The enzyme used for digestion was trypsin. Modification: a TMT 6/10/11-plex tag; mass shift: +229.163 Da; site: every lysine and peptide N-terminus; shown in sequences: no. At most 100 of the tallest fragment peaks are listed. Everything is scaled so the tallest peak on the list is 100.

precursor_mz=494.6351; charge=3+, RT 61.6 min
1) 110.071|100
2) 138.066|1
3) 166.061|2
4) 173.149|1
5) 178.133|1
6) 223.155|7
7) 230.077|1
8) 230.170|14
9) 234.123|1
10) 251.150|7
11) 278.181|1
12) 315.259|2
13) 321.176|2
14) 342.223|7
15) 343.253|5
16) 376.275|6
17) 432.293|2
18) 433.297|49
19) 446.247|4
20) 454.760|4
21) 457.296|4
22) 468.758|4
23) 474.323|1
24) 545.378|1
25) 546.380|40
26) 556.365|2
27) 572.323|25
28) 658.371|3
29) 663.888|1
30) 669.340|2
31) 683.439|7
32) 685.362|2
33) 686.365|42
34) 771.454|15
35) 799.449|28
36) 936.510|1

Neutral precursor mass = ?
Computed: 1480.883 Da. Method: (m/z − 1.00728) × 3.

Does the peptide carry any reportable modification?
No reportable modification.

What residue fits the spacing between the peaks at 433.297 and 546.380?
For a gap of 113.083, the match is leucine or isoleucine (L/I), with residue mass 113.084.

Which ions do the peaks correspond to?
376.28 [y1 +K], 433.30 [y2 +G], 546.38 [y3 +L], 683.44 [y4 +H], 342.22 [y4++], 343.25 [b1 +L], 457.30 [b2 +N], 572.32 [b3 +D], 686.37 [b4 +N], 799.45 [b5 +L], 936.51 [b6 +H], 468.76 [b6++], 669.34 [b4-NH3], 315.26 [a1], 658.37 [a4], 771.45 [a5], 223.16 [internal-LH-CO], 230.08 [internal-ND], 251.15 [internal-LH], 110.07 [imm(H)], 230.17 [intact tag]

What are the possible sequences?
LNDNLHLGK [0.99]

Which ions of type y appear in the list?
y1, y2, y3 and y4.

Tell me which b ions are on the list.
b1, b2, b3, b4, b5 and b6.

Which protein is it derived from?
Merozoite surface protein 1 (MSP1, Q8I0U8), residues 1182 to 1190.